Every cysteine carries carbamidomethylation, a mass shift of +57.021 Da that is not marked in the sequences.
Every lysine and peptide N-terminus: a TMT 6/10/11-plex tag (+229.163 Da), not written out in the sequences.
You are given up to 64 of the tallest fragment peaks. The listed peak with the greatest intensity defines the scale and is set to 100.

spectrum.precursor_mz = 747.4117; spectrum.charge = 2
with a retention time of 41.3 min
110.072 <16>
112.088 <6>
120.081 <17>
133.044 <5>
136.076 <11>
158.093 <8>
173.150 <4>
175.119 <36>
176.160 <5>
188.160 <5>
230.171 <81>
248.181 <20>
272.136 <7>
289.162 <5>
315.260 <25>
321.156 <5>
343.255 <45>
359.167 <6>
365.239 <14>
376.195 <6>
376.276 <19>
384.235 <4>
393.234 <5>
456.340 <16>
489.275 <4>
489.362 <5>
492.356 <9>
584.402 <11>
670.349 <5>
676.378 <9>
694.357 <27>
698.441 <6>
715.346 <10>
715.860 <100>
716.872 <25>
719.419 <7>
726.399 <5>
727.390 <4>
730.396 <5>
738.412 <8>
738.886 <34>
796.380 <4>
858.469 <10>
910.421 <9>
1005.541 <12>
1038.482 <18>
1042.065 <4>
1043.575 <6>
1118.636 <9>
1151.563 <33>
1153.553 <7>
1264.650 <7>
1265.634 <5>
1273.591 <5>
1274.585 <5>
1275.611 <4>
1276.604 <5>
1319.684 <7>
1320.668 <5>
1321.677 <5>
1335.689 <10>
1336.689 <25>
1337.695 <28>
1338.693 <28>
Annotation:
ion	m/z
y(1) +R	175.119
y(2) +N	289.162
y(3) +S	376.195
y(4) +L	489.275
y(6) +CF	796.380
y(7) +N	910.421
y(8) +Q	1038.482
y(9) +I	1151.563
b(1) +I	343.255
b(2) +I	456.340
b(3) +Q	584.402
b(4) +N	698.441
b(5) +C	858.469
b(6) +F	1005.541
y(1)-17	158.093
y(2)-17	272.136
y(3)-17	359.167
a(1)	315.260
precursor-18^2+	738.412
R-17 immonium	112.088
F immonium	120.081
C(cam) immonium	133.044
whole tag	230.171
ID: IIQNCFLSNR, probability 99%
Molecular formula: C62[13C]4H109N18[15N]O18S; Monoisotopic mass: 1492.8023 Da; Error: +4.4 ppm; Neutral mass: 1492.809 Da; Order taken from the database: none

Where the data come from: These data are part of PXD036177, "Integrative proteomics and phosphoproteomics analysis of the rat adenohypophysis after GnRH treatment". The biological material was derived from Rattus norvegicus. Conditions of this sample: material: adenohypophysis; multiplexed conditions: negative control and GnRH (gonadorelin) treated. For digestion, trypsin was used. The mass spectrometer used was Q Exactive HF, with HCD as the fragmentation method.